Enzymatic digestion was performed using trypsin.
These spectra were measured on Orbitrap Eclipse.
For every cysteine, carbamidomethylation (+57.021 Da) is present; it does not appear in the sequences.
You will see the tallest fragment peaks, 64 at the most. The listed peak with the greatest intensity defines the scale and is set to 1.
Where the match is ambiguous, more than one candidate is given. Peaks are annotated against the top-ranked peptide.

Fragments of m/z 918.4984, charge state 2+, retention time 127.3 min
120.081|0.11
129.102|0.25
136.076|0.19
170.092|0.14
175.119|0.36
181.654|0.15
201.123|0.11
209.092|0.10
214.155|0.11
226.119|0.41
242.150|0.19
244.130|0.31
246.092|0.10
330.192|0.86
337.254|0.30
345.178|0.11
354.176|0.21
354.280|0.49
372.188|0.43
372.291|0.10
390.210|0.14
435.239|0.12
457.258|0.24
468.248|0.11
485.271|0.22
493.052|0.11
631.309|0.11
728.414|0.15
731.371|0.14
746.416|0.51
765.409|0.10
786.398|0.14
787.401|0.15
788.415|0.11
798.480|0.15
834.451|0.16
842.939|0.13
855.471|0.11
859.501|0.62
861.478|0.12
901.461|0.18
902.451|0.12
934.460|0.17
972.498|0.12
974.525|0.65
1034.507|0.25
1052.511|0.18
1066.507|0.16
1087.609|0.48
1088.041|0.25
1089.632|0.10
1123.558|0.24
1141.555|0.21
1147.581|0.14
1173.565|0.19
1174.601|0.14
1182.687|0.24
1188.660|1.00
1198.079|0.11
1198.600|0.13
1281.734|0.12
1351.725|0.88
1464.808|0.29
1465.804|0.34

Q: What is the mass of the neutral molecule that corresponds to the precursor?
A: It is 1834.982 Da, since (m/z − 1.00728) × 2 gives that value.

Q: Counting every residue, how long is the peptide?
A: Residue count: 17.

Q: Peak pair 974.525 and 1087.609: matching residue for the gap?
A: gap=113.084; residue=leucine or isoleucine (L/I); residue mass=113.084

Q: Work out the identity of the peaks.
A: imm(Y) (136.076), y1 (175.119), internal SL (201.123), internal QL-CO (214.155), b2-H2O (226.119), internal QL (242.150), b2 (244.130), b3-H2O (354.176), b3 (372.188), y4 (390.210), b4-NH3 (468.248), b4 (485.271), b5-NH3 (631.309), b6-H2O (731.371), y8 (746.416), y9 (859.501), y10 (974.525), y11 (1087.609), y12 (1188.660), y13 (1351.725), y14 (1464.808), y14 13C (1465.804)

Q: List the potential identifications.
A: {"DKQLYTLDLGSLVAGSR": "firm, 99%"}

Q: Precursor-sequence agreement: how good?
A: The calculated m/z equals 918.4967; accordingly, the error equals +1.8 ppm.

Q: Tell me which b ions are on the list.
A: b2, b3 and b4.